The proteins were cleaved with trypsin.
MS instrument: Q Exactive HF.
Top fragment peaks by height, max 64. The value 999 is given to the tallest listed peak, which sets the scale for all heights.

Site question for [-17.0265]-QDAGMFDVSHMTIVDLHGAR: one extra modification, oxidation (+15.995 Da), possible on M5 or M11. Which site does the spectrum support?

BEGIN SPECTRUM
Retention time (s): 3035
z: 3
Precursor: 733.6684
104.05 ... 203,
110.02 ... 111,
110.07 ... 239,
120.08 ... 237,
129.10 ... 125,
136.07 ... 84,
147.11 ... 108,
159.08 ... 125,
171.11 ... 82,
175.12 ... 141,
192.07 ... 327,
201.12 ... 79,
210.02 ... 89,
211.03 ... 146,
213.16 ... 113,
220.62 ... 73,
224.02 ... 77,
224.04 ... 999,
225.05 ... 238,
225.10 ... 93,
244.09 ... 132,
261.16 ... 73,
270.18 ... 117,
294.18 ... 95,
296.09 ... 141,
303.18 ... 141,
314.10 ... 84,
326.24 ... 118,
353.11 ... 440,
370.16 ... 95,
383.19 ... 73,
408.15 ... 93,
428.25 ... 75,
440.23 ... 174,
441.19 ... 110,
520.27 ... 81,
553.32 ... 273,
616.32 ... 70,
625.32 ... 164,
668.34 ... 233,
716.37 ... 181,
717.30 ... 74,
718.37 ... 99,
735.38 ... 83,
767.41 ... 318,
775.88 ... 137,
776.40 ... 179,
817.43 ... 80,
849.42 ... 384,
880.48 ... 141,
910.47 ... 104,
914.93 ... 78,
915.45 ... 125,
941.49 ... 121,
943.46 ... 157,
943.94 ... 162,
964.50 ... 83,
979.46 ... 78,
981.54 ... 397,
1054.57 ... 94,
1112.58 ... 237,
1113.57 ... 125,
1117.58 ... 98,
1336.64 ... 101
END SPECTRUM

It is M5, and not M11, that fits y11++ at 625.32, y15++ at 849.42 and y10 at 1112.58. The modification is on M5: [-17.0265]-QDAGM[+15.9949]FDVSHMTIVDLHGAR.

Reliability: near certain
Fragment ions: 104.05 [immonium M], 110.07 [immonium H], 120.08 [immonium F], 175.12 [y1], 220.62 [y4++], 244.09 [internal DAG], 303.18 [y3], 440.23 [y4], 553.32 [y5], 616.32 [y11-H2O++], 625.32 [y11++], 668.34 [y6], 718.37 [y13++], 767.41 [y7], 775.88 [y14++], 849.42 [y15++], 880.48 [y8], 964.50 [y9-NH3], 981.54 [y9], 1112.58 [y10]